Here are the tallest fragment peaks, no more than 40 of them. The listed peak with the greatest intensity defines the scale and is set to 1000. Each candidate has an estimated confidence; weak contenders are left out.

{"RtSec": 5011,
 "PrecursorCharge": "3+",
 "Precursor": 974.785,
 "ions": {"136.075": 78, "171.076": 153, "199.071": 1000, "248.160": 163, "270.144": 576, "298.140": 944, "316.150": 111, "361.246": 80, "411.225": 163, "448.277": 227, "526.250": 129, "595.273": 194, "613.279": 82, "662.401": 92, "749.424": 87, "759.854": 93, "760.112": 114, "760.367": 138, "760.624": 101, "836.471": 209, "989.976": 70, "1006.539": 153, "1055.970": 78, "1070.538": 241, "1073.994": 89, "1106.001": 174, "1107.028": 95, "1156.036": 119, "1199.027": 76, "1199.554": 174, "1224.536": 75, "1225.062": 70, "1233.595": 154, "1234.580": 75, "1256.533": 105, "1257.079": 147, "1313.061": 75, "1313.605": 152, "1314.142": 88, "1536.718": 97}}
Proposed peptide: (+26)-DGVLDSVTDQDSKDSTYSM(ox)SSTLSLTK (probable)
Monoisotopic mass: 2921.3336 Da | Bond coverage: 14 of 26 | Observed mass: 2921.333 Da | Order taken from the database: D1-G2, T8-K13, D14-T16, S18-M19, T22-L23, T26-K27
Fragment annotation: 199.07 [b(2)], 298.14 [b(3)], 270.14 [a(3)], 1070.54 [y(10)], 448.28 [y(4)], 836.47 [y(8)], 595.27 [b(6)-H2O], 1106.00 [y(20) 2+], 411.23 [b(4)], 248.16 [y(2)], 1233.60 [y(11)], 171.08 [a(2)], 1006.54 [y(10)-CH4SO], 526.25 [b(5)], 316.15 [int(LDS)], 1536.72 [y(14)], 759.85 [y(14)-H2O 2+], 662.40 [y(6)], 613.28 [b(6)], 361.25 [y(3)], 136.08 [imm. Y]

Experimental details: Sample conditions: organism: Saccharomyces cerevisiae. Proteins were subjected to digestion with trypsin. The experiment used HCD for fragmentation.